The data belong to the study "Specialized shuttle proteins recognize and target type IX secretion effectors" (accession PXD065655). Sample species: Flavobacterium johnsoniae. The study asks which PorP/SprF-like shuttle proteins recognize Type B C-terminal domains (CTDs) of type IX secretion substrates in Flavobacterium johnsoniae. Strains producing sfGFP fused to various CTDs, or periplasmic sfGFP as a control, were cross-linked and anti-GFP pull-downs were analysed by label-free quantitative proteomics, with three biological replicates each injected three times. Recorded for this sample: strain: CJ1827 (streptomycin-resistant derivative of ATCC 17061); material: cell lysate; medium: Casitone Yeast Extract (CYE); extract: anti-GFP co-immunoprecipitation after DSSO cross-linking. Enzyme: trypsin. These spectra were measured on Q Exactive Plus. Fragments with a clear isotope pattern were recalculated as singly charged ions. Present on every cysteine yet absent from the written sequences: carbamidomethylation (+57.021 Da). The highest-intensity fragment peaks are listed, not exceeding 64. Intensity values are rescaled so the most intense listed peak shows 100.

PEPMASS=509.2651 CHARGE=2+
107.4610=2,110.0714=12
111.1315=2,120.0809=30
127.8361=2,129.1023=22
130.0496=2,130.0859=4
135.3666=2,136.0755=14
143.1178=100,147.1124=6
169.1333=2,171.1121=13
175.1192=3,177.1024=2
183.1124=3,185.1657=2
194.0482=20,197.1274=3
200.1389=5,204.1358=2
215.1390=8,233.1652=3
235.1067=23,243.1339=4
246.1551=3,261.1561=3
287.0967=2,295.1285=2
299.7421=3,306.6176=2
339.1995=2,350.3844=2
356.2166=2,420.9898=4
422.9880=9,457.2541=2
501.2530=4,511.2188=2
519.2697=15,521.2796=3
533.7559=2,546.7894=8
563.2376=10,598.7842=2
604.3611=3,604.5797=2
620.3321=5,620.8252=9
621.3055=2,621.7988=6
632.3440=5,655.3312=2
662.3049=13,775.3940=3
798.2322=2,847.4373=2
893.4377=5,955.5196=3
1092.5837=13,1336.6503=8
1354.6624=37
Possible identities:
1. (fo)-TIIVSDDAR - very weak
Assignments:
107.4610=2 unknown,110.0714=12 unknown
111.1315=2 unknown,120.0809=30 unknown
127.8361=2 unknown,129.1023=22 unknown
130.0496=2 b1+,130.0859=4 unknown
135.3666=2 unknown,136.0755=14 unknown
143.1178=100 unknown,147.1124=6 unknown
169.1333=2 unknown,171.1121=13 unknown
175.1192=3 y1+,177.1024=2 unknown
183.1124=3 unknown,185.1657=2 unknown
194.0482=20 unknown,197.1274=3 unknown
200.1389=5 unknown,204.1358=2 unknown
215.1390=8 a2+,233.1652=3 unknown
235.1067=23 unknown,243.1339=4 b2+
246.1551=3 y2+,261.1561=3 unknown
287.0967=2 unknown,295.1285=2 unknown
299.7421=3 unknown,306.6176=2 unknown
339.1995=2 unknown,350.3844=2 unknown
356.2166=2 b3+,420.9898=4 unknown
422.9880=9 unknown,457.2541=2 unknown
501.2530=4 unknown,511.2188=2 unknown
519.2697=15 unknown,521.2796=3 unknown
533.7559=2 unknown,546.7894=8 unknown
563.2376=10 y5+,598.7842=2 unknown
604.3611=3 unknown,604.5797=2 unknown
620.3321=5 unknown,620.8252=9 unknown
621.3055=2 unknown,621.7988=6 unknown
632.3440=5 unknown,655.3312=2 unknown
662.3049=13 y6+,775.3940=3 y7+
798.2322=2 unknown,847.4373=2 unknown
893.4377=5 unknown,955.5196=3 unknown
1092.5837=13 unknown,1336.6503=8 unknown
1354.6624=37 unknown